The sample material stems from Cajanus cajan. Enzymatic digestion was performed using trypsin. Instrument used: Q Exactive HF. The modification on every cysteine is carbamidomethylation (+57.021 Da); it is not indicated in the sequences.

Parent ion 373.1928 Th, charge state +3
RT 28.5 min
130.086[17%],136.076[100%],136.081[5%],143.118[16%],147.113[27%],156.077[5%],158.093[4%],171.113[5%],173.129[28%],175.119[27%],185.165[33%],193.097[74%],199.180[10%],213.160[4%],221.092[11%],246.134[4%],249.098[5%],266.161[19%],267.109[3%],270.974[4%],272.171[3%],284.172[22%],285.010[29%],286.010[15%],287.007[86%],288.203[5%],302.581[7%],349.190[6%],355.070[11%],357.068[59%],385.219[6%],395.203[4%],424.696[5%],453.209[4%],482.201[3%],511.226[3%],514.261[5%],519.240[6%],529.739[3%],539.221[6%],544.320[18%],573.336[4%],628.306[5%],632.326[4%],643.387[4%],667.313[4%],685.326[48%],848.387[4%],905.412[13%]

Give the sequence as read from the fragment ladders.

Precursor (3+) at m/z 373.1928: neutral mass 1116.557 Da.

y series read C-terminus first; origin at water plus a proton (19.018):
y1 147.113: +128.095 = K
y2 284.172: +137.059 = H
y4 514.261: +230.089 = a gap that could be E + T, or M + V
y5 628.306: +114.045 = N
y6 685.326: +57.020 = G
y7 848.387: +163.061 = Y
y8 905.412: +57.025 = G
Beyond the last y ion, up to the whole peptide (MH+): 212.15 = a gap that could be L/I + V

Together the steps give [212.15 Da]GYGN[230.089 Da]HK, with each open stretch written as its mass.

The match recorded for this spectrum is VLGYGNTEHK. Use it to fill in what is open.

Gap 212.15 -> VL (212.152)
Gap 230.089 -> TE (230.090)
The peptide's calculated mass is 1116.556 Da.

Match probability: 99%
Assigned peaks:
130.086  y1-NH3
136.076  Y immonium
147.113  y1
185.165  a2
213.160  b2
266.161  y2-H2O
284.172  y2
395.203  y3-H2O
424.696  y7++
453.209  y8++
482.201  internal NTEH
514.261  y4
628.306  y5
667.313  y6-H2O
685.326  y6
848.387  y7
905.412  y8